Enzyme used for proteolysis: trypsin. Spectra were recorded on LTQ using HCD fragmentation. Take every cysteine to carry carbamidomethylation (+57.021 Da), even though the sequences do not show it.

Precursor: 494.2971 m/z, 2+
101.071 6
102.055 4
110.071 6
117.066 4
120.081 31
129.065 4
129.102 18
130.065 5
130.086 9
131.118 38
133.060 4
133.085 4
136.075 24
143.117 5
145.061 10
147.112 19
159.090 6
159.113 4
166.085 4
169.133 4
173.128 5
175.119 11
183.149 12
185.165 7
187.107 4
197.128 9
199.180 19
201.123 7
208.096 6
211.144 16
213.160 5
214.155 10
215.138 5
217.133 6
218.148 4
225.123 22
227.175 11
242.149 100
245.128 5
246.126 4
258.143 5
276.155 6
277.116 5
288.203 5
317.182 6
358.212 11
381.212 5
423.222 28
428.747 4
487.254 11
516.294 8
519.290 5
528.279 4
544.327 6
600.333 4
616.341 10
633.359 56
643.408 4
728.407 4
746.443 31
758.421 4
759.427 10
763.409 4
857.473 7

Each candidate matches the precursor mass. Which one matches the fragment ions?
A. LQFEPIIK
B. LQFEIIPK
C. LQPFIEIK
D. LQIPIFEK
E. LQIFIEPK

Chosen: D (LQIPIFEK). Ion matches (b and y): 4 for A, 3 for B, 4 for C, 7 for D and 5 for E.

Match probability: 98%
Annotation: {"101.071": "Imm-Q", "102.055": "Imm-E", "120.081": "Imm-F", "129.102": "y1-H2O+", "130.086": "y1-NH3+", "147.112": "y1+", "183.149": "IP-CO internal", "211.144": "IP internal", "214.155": "a2+", "225.123": "b2-NH3+", "242.149": "b2+", "258.143": "y2-H2O+", "276.155": "y2+", "277.116": "FE internal", "317.182": "y5++", "358.212": "PIF internal", "423.222": "y3+", "428.747": "y7-H2O++", "487.254": "PIFE internal", "633.359": "y5+", "746.443": "y6+", "857.473": "y7-NH3+"}